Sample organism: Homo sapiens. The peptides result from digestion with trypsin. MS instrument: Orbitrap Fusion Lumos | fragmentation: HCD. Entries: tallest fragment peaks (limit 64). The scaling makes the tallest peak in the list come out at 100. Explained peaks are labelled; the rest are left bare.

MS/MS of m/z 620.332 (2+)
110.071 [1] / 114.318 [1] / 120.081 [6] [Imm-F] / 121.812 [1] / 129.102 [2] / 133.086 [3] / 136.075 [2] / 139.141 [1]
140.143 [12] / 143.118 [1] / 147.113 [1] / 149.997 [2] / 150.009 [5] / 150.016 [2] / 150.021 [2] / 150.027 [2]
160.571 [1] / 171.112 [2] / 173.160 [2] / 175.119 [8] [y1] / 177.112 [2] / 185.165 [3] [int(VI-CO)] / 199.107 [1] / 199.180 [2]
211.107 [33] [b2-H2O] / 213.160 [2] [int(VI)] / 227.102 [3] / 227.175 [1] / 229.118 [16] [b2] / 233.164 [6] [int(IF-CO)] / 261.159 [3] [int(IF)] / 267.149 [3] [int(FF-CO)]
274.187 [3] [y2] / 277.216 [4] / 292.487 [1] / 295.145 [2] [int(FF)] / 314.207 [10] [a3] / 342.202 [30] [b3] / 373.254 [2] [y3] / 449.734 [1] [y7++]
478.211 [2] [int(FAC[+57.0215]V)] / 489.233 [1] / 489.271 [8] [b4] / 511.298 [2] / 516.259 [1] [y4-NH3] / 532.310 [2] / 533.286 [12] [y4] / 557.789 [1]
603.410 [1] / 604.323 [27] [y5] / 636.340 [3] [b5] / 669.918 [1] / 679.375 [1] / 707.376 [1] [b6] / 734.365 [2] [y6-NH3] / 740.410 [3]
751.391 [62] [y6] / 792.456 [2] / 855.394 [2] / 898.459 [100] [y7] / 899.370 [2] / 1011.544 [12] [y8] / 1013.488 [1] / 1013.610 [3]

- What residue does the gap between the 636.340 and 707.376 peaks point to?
  The spacing comes out at 71.036. That corresponds to alanine (A), residue mass 71.037.

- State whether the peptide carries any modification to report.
  Yes, the peptide bears acetylation on the N-terminus and carbamidomethylation on C7.

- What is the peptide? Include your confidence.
  * [+42.0106]-SVIFFAC[+57.0215]VVR: confident